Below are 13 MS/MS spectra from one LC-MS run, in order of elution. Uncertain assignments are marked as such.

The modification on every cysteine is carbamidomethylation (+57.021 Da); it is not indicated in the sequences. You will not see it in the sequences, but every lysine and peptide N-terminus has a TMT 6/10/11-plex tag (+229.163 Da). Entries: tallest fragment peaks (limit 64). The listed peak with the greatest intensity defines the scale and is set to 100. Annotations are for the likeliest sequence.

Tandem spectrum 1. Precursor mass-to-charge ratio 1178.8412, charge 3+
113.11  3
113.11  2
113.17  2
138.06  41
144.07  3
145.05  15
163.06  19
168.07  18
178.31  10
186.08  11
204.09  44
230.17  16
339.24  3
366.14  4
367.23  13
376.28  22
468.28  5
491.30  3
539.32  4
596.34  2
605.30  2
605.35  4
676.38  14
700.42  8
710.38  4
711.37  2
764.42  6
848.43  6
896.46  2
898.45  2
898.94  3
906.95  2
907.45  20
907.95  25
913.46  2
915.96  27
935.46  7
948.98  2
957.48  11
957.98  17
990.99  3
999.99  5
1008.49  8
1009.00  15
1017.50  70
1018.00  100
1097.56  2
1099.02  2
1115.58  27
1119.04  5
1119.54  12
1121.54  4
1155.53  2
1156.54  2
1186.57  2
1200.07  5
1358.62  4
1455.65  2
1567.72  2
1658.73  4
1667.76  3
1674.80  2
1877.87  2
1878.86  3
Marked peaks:
y1+ +K: 376.28
y2+ +D: 491.30
y3+ +N: 605.35
y4+ +A: 676.38
y6+ +GD: 848.43
y7+ +S: 935.46
y8+ +W: 1121.54
b1+ +H: 367.23
b2+ +T: 468.28
b3+ +A: 539.32
b4+ +G: 596.34
b5+ +N: 710.38
b6+ +W: 896.46
b9+ +SGD: 1155.53
b12+ +AND: 1455.65
a1+: 339.24
HexNAc fragment: 138.06
HexNAc fragment: 144.07
HexNAc-2H2O: 168.07
HexNAc-H2O: 186.08
HexNAc: 204.09
HexHexNAc: 366.14
Y0++: 915.96
Y1++: 1017.50
Y2++: 1119.04
Y3++: 1200.07
tag ion: 230.17
Y1++ iso1: 1018.00
Y2++ iso1: 1119.54
b9+ iso1: 1156.54
Proposed peptides:
#1 HTAGN[Glycan:HexNAc2Hex8]WSGDANDK selected as M+1 (0.90)
Mods: an N-glycan of composition HexNAc2Hex8 on N5 | Neutral mass: 3533.502 Da (M+1 peak)

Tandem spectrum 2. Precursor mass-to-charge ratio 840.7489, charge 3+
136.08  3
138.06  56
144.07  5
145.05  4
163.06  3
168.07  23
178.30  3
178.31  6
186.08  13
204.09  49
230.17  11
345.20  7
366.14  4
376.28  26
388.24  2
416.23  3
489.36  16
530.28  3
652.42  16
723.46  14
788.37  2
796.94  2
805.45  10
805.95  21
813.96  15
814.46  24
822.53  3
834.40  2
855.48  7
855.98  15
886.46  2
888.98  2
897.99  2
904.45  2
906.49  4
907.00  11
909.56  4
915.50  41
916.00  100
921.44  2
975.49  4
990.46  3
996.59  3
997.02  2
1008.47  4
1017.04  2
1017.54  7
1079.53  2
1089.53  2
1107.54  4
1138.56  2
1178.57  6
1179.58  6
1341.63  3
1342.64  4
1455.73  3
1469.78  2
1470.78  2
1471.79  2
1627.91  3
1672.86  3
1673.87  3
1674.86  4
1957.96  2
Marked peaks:
y1+ +K: 376.28
y2+ +I: 489.36
y3+ +Y: 652.42
y4+ +A: 723.46
y5+ +V: 822.53
y6+ +S: 909.56
y7+ +S: 996.59
b1+ +D: 345.20
b2+ +A: 416.23
b3+ +N: 530.28
b7+: 904.45
b8+ +A: 975.49
b9+ +Y: 1138.56
b6-NH3+: 788.37
a2+: 388.24
HexNAc fragment: 138.06
HexNAc fragment: 144.07
HexNAc-2H2O: 168.07
HexNAc-H2O: 186.08
HexNAc: 204.09
HexHexNAc: 366.14
Y0++: 813.96
Y1++: 915.50
Y2++: 1017.04
Y immonium: 136.08
tag ion: 230.17
Y0++ iso1: 814.46
Y1++ iso1: 916.00
Y2++ iso1: 1017.54
Proposed peptides:
#1 DAN[Glycan:HexNAc2Hex3]TSSVAYIK selected as M+1 (0.90)
Mods: an N-glycan of composition HexNAc2Hex3 on N3 | Neutral mass: 2519.225 Da (M+1 peak)

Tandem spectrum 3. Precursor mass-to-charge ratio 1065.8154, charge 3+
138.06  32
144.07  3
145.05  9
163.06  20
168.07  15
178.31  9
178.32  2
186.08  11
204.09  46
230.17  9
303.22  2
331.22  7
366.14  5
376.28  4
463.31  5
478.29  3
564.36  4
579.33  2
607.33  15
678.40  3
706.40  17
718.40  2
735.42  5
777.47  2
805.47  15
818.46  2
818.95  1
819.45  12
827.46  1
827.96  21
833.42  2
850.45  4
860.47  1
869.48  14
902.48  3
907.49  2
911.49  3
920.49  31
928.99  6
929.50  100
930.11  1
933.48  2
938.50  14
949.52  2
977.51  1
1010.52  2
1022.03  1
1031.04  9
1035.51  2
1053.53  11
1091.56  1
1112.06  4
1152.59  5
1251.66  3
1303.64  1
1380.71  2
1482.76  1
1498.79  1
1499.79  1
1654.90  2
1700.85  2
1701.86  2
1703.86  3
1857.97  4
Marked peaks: nothing assigned
Proposed peptides: no confident match
Neutral mass: 3194.424 Da

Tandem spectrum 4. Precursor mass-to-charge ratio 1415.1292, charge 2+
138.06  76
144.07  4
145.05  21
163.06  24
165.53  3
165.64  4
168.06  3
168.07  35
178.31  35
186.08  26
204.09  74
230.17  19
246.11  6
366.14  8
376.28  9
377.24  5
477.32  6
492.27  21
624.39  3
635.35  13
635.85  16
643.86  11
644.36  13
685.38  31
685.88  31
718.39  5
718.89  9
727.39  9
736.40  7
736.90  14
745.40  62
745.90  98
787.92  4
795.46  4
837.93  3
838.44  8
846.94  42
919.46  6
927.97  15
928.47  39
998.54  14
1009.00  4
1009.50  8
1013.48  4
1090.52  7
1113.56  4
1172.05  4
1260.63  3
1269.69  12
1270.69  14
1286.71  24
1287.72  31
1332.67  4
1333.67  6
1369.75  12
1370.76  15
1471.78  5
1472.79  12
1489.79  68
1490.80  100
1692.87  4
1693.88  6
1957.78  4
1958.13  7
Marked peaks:
y1+ +K: 376.28
y2+ +T: 477.32
y3+ +F: 624.39
y5+ +GN: 795.46
b1+ +F: 377.24
b2+ +D: 492.27
HexNAc fragment: 138.06
HexNAc fragment: 144.07
HexNAc-2H2O: 168.07
HexNAc-H2O: 186.08
HexNAc: 204.09
HexHexNAc: 366.14
Y0++: 643.86
Y1++: 745.40
Y2++: 846.94
Y3++: 927.97
Y4++: 1009.00
Y0+: 1286.71
Y1+: 1489.79
Y2+: 1692.87
tag ion: 230.17
Y0++ iso1: 644.36
Y1++ iso1: 745.90
Y3++ iso1: 928.47
Y4++ iso1: 1009.50
Y0+ iso1: 1287.72
Y1+ iso1: 1490.80
Y2+ iso1: 1693.88
Proposed peptides:
#1 FDGN[Glycan:HexNAc2Hex7]FTK selected as M+2 (0.90)
Mods: an N-glycan of composition HexNAc2Hex7 on N4 | Protein's organism: Arabidopsis thaliana | Neutral mass: 2828.244 Da (M+2 peak)

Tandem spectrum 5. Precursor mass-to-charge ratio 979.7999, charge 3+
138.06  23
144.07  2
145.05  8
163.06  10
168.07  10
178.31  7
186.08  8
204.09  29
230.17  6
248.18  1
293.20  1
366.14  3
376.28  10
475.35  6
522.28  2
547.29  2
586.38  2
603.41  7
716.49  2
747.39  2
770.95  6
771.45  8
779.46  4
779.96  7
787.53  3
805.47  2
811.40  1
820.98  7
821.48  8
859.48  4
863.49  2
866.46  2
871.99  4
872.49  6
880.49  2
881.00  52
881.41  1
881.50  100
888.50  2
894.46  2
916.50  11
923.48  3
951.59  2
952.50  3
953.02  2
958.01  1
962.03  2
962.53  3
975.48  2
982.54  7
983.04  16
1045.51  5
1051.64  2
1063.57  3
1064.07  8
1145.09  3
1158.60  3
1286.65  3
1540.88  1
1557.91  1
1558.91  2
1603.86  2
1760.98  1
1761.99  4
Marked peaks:
y1+ +K: 376.28
y2+ +V: 475.35
y3+ +Q: 603.41
y4+ +I: 716.49
y5+ +A: 787.53
y7+ +TY: 1051.64
y3-NH3+: 586.38
HexNAc fragment: 138.06
HexNAc fragment: 144.07
HexNAc-2H2O: 168.07
HexNAc-H2O: 186.08
HexNAc: 204.09
HexHexNAc: 366.14
Y0++: 779.46
Y1++: 881.00
Y2++: 982.54
Y3++: 1063.57
Y0+: 1557.91
Y1+: 1760.98
tag ion: 230.17
Y0++ iso1: 779.96
Y1++ iso1: 881.50
Y2++ iso1: 983.04
Y3++ iso1: 1064.07
Y0+ iso1: 1558.91
Y1+ iso1: 1761.99
Proposed peptides:
#1 N[Glycan:HexNAc2Hex6]YTYAIQVK selected as M+1 (0.90)
Mods: an N-glycan of composition HexNAc2Hex6 on N1 | Neutral mass: 2936.378 Da (M+1 peak)

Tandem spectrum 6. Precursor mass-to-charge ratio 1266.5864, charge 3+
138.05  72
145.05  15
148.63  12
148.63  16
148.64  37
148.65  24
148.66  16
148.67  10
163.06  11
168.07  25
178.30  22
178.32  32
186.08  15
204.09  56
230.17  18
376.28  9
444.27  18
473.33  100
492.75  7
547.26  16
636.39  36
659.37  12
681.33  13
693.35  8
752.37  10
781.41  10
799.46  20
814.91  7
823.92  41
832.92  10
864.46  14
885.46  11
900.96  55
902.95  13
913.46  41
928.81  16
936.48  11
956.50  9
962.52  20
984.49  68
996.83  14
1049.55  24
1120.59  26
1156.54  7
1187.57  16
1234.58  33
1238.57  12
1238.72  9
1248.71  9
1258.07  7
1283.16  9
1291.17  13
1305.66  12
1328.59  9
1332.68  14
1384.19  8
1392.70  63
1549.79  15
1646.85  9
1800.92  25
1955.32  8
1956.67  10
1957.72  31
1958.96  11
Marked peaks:
y1+ +K: 376.28
y2+ +P: 473.33
y3+ +Y: 636.39
y4+ +Y: 799.46
y5+ +Y: 962.52
y6+ +S: 1049.55
y7+ +A: 1120.59
y9+ +NA: 1305.66
y11+ +PF: 1549.79
y12+ +P: 1646.85
y12++: 823.92
y14+ +PG: 1800.92
y14++: 900.96
y15++ +A: 936.48
b6+: 781.41
b5-NH3+: 693.35
HexNAc fragment: 138.05
HexNAc-2H2O: 168.07
HexNAc-H2O: 186.08
HexNAc: 204.09
Y1+++: 928.81
Y0++: 1291.17
Y1++: 1392.70
tag ion: 230.17
Proposed peptides:
#1 N[Glycan:HexNAc2Hex5]ATGHAPGPPFNAASYYYPK (0.90)
Mods: an N-glycan of composition HexNAc2Hex5 on N1 | Precursor mass error: -0.6 ppm | Neutral mass: 3796.737 Da

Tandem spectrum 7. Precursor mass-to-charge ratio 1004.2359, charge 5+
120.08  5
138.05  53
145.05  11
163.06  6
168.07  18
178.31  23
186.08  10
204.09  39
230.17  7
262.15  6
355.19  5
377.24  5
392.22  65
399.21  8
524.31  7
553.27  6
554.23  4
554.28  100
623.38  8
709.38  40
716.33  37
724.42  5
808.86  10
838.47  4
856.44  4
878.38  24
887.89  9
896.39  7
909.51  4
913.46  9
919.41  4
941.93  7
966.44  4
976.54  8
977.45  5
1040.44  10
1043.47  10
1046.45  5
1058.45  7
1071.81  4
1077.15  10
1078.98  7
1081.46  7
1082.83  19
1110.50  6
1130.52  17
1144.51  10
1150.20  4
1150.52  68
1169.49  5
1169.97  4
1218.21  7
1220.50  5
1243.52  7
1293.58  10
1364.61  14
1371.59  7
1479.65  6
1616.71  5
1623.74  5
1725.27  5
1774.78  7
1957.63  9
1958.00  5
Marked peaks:
y2+ +SR: 262.15
y3+ +H: 399.21
y6+ +PNV: 709.38
y6++: 355.19
y7+ +F: 856.44
y8+ +G: 913.46
y10+ +GC: 1130.52
y11+ +Y: 1293.58
y12+ +A: 1364.61
y13+ +D: 1479.65
y14+ +H: 1616.71
y14++: 808.86
y16+ +GT: 1774.78
y16++: 887.89
y21++: 1169.49
b1+ +F: 377.24
b2+ +F: 524.31
b3+ +V: 623.38
b4+ +T: 724.42
b5+ +N: 838.47
b6+ +A: 909.51
b15++: 941.93
b16++ +A: 977.45
b18-NH3++: 1078.98
HexNAc fragment: 138.05
HexNAc-2H2O: 168.07
HexNAc-H2O: 186.08
HexNAc: 204.09
Y0+++: 1082.83
Y1+++: 1150.52
Y2+++: 1218.21
Y0++: 1623.74
Y1++: 1725.27
F immonium: 120.08
tag ion: 230.17
Proposed peptides:
#1 FFVTNASCCGVGTHDAYGCGFPNVHSR carrying about 1769 Da of N-glycan of unsettled composition, taking the precursor as the M+2 isotope peak (0.90)
Neutral mass: 5016.143 Da

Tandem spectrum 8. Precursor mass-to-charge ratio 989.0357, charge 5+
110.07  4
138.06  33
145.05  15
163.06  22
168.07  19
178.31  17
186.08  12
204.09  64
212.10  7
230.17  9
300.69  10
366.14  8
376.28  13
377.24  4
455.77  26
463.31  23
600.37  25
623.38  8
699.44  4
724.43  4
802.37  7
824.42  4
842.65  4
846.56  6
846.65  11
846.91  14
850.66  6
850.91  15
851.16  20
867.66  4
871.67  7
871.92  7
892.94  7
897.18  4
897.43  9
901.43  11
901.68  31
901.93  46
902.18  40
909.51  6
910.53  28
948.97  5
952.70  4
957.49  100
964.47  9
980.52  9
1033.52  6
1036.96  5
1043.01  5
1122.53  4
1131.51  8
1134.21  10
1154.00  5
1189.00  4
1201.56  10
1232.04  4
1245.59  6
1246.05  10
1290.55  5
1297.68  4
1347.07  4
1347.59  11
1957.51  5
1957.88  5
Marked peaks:
y1+ +K: 376.28
y2+ +S: 463.31
y3+ +H: 600.37
y3++: 300.69
y4+ +V: 699.44
y6+ +PN: 910.53
y6++: 455.77
y10+: 1297.68
y16++: 964.47
y19++ +CGV: 1122.53
b1+ +F: 377.24
b3+ +FV: 623.38
b4+ +T: 724.43
b6+ +NA: 909.51
b20++: 1189.00
HexNAc fragment: 138.06
HexNAc-2H2O: 168.07
HexNAc-H2O: 186.08
HexNAc: 204.09
HexHexNAc: 366.14
Y0++++: 850.66
Y1++++: 901.43
Y1+++: 1201.56
int. PN: 212.10
H immonium: 110.07
tag ion: 230.17
Y0++++ iso1: 850.91
Y0++++ iso2: 851.16
Y1++++ iso1: 901.68
Y1++++ iso2: 901.93
Y1++++ iso3: 902.18
Proposed peptides:
#1 FFVTN[Glycan:HexNAc2Hex7]ASCCGVGSHDAYGCGLPNVHSK selected as M+1 (0.90)
Mods: an N-glycan of composition HexNAc2Hex7 on N5 | Neutral mass: 4940.142 Da (M+1 peak)

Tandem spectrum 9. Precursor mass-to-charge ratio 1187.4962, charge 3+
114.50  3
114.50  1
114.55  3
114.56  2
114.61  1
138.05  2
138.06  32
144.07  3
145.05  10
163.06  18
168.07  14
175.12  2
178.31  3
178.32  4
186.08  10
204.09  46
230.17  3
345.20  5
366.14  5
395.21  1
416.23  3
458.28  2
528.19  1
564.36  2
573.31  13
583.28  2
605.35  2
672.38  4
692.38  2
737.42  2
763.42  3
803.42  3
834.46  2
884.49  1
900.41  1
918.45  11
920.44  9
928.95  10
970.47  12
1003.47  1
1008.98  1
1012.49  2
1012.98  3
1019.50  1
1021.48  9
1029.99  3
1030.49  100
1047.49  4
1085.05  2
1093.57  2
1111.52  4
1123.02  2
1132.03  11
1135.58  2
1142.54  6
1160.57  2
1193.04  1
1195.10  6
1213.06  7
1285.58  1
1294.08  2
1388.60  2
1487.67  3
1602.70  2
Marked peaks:
y1+ +R: 175.12
y3+ +GY: 395.21
y5+ +ST: 583.28
b1+ +D: 345.20
b2+ +I: 458.28
b3+ +D: 573.31
b4+ +V: 672.38
b5+ +M: 803.42
b6+ +D: 918.45
b7+ +E: 1047.49
b8+ +L: 1160.57
a7+: 1019.50
HexNAc fragment: 138.06
HexNAc fragment: 144.07
HexNAc-2H2O: 168.07
HexNAc-H2O: 186.08
HexNAc: 204.09
HexHexNAc: 366.14
Hex2HexNAc: 528.19
Y0++: 928.95
Y1++: 1030.49
Y2++: 1132.03
Y3++: 1213.06
Y4++: 1294.08
tag ion: 230.17
Proposed peptides:
#1 DIDVMDELN[Glycan:HexNAc2Hex8]STGYR selected as M+1 (0.90)
Mods: an N-glycan of composition HexNAc2Hex8 on N9 | Neutral mass: 3559.467 Da (M+1 peak)

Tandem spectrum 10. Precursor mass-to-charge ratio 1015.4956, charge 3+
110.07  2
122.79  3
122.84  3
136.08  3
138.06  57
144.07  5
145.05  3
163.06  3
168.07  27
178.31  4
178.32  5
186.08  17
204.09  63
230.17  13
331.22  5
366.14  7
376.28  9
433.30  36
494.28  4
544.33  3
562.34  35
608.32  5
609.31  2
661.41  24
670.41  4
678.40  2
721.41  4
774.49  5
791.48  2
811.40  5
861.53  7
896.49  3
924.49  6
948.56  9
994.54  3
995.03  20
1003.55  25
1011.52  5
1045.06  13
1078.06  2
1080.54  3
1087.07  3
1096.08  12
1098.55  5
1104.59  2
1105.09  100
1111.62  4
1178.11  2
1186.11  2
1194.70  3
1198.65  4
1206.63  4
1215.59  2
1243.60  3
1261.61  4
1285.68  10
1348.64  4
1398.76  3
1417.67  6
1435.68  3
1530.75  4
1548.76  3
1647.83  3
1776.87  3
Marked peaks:
y1+ +K: 376.28
y2+ +G: 433.30
y3+ +E: 562.34
y4+ +V: 661.41
y5+ +L: 774.49
y6+ +S: 861.53
y7+ +S: 948.56
y8+ +Y: 1111.62
y9+ +S: 1198.65
y10+ +S: 1285.68
y11+ +I: 1398.76
b1+ +T: 331.22
b2+ +Y: 494.28
b3+ +N: 608.32
b4+ +I: 721.41
y3-H2O+: 544.33
HexNAc fragment: 138.06
HexNAc fragment: 144.07
HexNAc-2H2O: 168.07
HexNAc-H2O: 186.08
HexNAc: 204.09
HexHexNAc: 366.14
Y0++: 1003.55
Y1++: 1105.09
Y1+Fuc++: 1178.11
Y2++: 1206.63
Y immonium: 136.08
tag ion: 230.17
Proposed peptides:
#1 TYN[Glycan:HexNAc2Hex3Fuc1]ISSYSSLVEGK (0.90)
Mods: an N-glycan of composition HexNAc2Hex3Fuc1 on N3 | Precursor mass error: +4.1 ppm | Neutral mass: 3043.465 Da

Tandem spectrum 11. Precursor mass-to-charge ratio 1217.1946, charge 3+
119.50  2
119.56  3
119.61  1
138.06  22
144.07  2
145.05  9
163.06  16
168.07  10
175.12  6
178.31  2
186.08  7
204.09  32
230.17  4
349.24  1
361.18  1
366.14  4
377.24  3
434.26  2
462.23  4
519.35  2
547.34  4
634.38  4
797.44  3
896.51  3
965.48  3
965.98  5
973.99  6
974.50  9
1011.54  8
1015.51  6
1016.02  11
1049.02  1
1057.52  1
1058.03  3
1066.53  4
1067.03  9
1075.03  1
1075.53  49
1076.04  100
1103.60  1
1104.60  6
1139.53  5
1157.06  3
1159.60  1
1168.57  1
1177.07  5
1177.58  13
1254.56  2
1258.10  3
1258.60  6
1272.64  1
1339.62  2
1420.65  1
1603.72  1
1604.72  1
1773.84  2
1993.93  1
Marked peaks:
y1+ +R: 175.12
y3+ +AD: 361.18
y4+ +T: 462.23
b1+ +F: 377.24
b2+ +G: 434.26
b3+ +L: 547.34
b4+ +S: 634.38
b5+ +Y: 797.44
b6+ +V: 896.51
b7+ +D: 1011.54
b9+ +FN: 1272.64
a1+: 349.24
a3+: 519.35
HexNAc fragment: 138.06
HexNAc fragment: 144.07
HexNAc-2H2O: 168.07
HexNAc-H2O: 186.08
HexNAc: 204.09
HexHexNAc: 366.14
Y0++: 973.99
Y1++: 1075.53
Y2++: 1177.07
Y3++: 1258.10
tag ion: 230.17
Y0++ iso1: 974.50
Y1++ iso1: 1076.04
Y2++ iso1: 1177.58
Y3++ iso1: 1258.60
Proposed peptides:
#1 FGLSYVDFNN[Glycan:HexNAc2Hex8]VTADR (0.90)
Mods: an N-glycan of composition HexNAc2Hex8 on N10 | Precursor mass error: +1.9 ppm | Neutral mass: 3648.562 Da

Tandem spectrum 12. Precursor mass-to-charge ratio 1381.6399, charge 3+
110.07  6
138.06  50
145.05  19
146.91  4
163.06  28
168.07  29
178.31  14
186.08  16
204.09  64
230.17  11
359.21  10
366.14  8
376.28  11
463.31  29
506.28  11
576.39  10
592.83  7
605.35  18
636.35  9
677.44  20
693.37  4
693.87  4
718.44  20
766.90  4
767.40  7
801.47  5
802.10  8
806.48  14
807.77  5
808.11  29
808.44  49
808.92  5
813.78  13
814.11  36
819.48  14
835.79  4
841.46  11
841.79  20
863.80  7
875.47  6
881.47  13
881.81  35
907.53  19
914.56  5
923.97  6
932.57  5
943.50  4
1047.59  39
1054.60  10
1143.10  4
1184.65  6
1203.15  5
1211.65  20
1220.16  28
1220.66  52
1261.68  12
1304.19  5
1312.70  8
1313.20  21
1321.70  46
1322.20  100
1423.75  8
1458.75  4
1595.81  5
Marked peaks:
y1+ +K: 376.28
y2+ +S: 463.31
y3+ +I: 576.39
y4+ +T: 677.44
y5+ +E: 806.48
y6+ +T: 907.53
y7+ +F: 1054.60
b1+ +E: 359.21
b2+ +F: 506.28
b3+ +V: 605.35
b4+ +L: 718.44
b5+ +T: 819.48
b6+ +L: 932.57
b7+ +D: 1047.59
b8+ +H: 1184.65
b8++: 592.83
b9++ +S: 636.35
b10++ +N: 693.37
b11++ +F: 766.90
b5-H2O+: 801.47
b6-H2O+: 914.56
b12-NH3++: 808.92
b14-NH3++: 923.97
HexNAc fragment: 138.06
HexNAc-2H2O: 168.07
HexNAc-H2O: 186.08
HexNAc: 204.09
HexHexNAc: 366.14
Y0+++: 813.78
Y1+++: 881.47
Y0++: 1220.16
Y1++: 1321.70
H immonium: 110.07
tag ion: 230.17
b10++ iso1: 693.87
b11++ iso1: 767.40
Y0+++ iso1: 814.11
Y1+++ iso1: 881.81
Y0++ iso1: 1220.66
Y1++ iso1: 1322.20
Proposed peptides:
#1 EFVLTLDHSN[Glycan:HexNAc2Hex8]FTETISK selected as M+1 (0.90)
Mods: an N-glycan of composition HexNAc2Hex8 on N10 | Neutral mass: 4141.898 Da (M+1 peak)

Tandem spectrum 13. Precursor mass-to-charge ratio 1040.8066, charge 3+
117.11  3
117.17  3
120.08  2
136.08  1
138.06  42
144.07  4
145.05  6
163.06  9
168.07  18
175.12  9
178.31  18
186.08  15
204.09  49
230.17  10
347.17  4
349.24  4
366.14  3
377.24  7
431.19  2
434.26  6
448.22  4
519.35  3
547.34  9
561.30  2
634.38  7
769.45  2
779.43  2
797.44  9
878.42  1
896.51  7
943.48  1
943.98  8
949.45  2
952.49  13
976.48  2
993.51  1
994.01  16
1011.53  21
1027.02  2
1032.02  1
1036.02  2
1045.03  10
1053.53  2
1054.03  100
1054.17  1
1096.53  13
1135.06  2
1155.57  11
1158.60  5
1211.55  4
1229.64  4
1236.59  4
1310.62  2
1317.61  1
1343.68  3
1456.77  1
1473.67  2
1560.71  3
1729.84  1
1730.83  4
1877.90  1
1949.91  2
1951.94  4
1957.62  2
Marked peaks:
y1+ +R: 175.12
y3+ +GD: 347.17
y4+ +T: 448.22
y5+ +I: 561.30
b1+ +F: 377.24
b2+ +G: 434.26
b3+ +L: 547.34
b4+ +S: 634.38
b5+ +Y: 797.44
b6+ +V: 896.51
b7+ +D: 1011.53
b8+ +F: 1158.60
b9+ +A: 1229.64
b10+ +N: 1343.68
b11+ +I: 1456.77
y4-NH3+: 431.19
b5-H2O+: 779.43
a1+: 349.24
a3+: 519.35
a5+: 769.45
HexNAc fragment: 138.06
HexNAc fragment: 144.07
HexNAc-2H2O: 168.07
HexNAc-H2O: 186.08
HexNAc: 204.09
HexHexNAc: 366.14
Y0++: 952.49
Y1++: 1054.03
Y2++: 1155.57
Y3++: 1236.59
Y4++: 1317.61
prec++: 1560.71
F immonium: 120.08
Y immonium: 136.08
tag ion: 230.17
Proposed peptides:
#1 FGLSYVDFAN[Glycan:HexNAc2Hex5]ITGDR (0.90)
Mods: an N-glycan of composition HexNAc2Hex5 on N10 | Precursor mass error: +2.3 ppm | Neutral mass: 3119.398 Da

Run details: Species sampled: Arabidopsis thaliana. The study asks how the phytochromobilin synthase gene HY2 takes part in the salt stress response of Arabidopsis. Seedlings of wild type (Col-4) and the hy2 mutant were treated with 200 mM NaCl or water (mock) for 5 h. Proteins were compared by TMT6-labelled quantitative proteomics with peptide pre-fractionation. Sample details: strain: Col-4; material: seedlings; genotype: wild type; medium: half-strength Murashige and Skoog, 1% sucrose, agar; fraction: 5. enzyme=trypsin. Instrument: Orbitrap Fusion Lumos, HCD.